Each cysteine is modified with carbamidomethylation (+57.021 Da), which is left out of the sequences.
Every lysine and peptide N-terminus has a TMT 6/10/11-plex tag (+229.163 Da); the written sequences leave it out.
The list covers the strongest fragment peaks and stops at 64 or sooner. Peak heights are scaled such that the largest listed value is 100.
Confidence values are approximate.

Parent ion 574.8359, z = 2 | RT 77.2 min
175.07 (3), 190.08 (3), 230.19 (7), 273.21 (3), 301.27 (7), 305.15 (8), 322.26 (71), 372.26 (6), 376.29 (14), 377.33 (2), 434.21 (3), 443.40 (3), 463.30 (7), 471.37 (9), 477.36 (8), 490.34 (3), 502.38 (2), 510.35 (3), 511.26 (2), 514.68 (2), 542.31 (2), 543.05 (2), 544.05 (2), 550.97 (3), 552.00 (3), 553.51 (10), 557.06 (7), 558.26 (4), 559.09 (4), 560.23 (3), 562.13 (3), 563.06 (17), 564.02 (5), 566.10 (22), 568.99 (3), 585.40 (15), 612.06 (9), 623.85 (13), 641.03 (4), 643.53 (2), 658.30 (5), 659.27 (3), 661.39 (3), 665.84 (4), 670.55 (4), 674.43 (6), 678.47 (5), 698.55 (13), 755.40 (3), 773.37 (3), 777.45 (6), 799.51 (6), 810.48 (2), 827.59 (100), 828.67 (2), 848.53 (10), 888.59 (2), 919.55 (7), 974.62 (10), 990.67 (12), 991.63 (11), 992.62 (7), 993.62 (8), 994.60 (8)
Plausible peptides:
  AAVNIEFR 0.99
Molecular formula: C49[13C]4H86N13[15N]O14
Monoisotopic mass: 1147.6552 Da
Mass error: +1.7 ppm
Intensity explained: 55%
Protein match: ATP-binding cassette sub-family G member 1 (ABCG1, P45844)
Taxon: Homo sapiens
Measured neutral mass: 1147.657 Da
Annotation:
175.07 3 none
190.08 3 none
230.19 7 none
273.21 3 a1
301.27 7 b1
305.15 8 none
322.26 71 y2
372.26 6 b2
376.29 14 none
377.33 2 none
434.21 3 none
443.40 3 a3
463.30 7 none
471.37 9 b3
477.36 8 none
490.34 3 none
502.38 2 none
510.35 3 none
511.26 2 none
514.68 2 none
542.31 2 none
543.05 2 none
544.05 2 none
550.97 3 none
552.00 3 none
553.51 10 none
557.06 7 none
558.26 4 none
559.09 4 none
560.23 3 none
562.13 3 none
563.06 17 none
564.02 5 none
566.10 22 p-H2O++
568.99 3 none
585.40 15 b4
612.06 9 none
623.85 13 none
641.03 4 none
643.53 2 none
658.30 5 none
659.27 3 none
661.39 3 y5-NH3
665.84 4 none
670.55 4 a5
674.43 6 none
678.47 5 y5
698.55 13 b5
755.40 3 none
773.37 3 none
777.45 6 y6
799.51 6 a6
810.48 2 b6-NH3
827.59 100 b6
828.67 2 b6 isotope
848.53 10 y7
888.59 2 none
919.55 7 none
974.62 10 b7
990.67 12 none
991.63 11 none
992.62 7 none
993.62 8 none
994.60 8 none

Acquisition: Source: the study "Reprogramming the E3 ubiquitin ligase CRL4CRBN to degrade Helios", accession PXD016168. Sample from Homo sapiens. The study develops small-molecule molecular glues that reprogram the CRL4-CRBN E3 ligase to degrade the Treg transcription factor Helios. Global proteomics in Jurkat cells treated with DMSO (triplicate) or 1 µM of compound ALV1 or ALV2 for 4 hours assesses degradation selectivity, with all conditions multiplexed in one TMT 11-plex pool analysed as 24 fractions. Conditions of this sample: run type: fraction series; strain: Jurkat; material: cells; health: T-cell acute lymphoblastic leukemia cell line; time: 4 hours; tmt channels: vehicle (DMSO) x3, ALV1 1 µM, ALV2 1 µM; fraction: 13. The protease used was trypsin. Setup: Orbitrap Fusion Lumos, CID. Fragment m/z values are accurate only to about 0.5.